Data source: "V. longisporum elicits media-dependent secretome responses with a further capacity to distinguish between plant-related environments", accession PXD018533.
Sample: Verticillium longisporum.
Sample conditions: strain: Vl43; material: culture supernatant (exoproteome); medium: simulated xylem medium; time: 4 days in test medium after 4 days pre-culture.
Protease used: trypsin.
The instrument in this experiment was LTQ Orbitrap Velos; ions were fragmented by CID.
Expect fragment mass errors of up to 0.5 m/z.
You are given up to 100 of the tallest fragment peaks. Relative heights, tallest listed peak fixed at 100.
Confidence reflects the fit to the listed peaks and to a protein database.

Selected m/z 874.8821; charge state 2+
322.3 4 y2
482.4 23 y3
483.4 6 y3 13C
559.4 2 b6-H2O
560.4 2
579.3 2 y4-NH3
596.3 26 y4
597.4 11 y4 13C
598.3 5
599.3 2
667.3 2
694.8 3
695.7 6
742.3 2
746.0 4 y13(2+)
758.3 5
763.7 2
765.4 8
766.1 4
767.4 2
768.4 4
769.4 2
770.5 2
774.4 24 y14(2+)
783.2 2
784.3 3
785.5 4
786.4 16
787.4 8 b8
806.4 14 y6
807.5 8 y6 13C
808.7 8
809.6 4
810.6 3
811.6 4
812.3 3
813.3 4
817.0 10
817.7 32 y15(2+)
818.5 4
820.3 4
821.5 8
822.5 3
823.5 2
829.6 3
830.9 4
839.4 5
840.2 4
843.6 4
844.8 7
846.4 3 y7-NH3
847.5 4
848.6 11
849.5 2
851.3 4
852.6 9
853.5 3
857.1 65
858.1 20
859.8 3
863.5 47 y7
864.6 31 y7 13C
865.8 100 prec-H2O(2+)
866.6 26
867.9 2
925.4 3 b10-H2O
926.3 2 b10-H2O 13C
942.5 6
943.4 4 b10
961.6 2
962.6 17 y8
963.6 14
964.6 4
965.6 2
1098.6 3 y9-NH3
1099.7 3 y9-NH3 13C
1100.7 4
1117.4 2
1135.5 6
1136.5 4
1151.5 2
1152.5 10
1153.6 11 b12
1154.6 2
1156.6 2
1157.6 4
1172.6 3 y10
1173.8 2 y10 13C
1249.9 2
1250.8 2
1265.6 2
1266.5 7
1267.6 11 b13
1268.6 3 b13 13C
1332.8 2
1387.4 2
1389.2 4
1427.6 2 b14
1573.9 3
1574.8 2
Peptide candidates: {"NSGTGC[Carbamidomethyl]GH[Oxidation]VGPINC[Carbamidomethyl]FR": "70%"}
Measured neutral mass: 1747.750 Da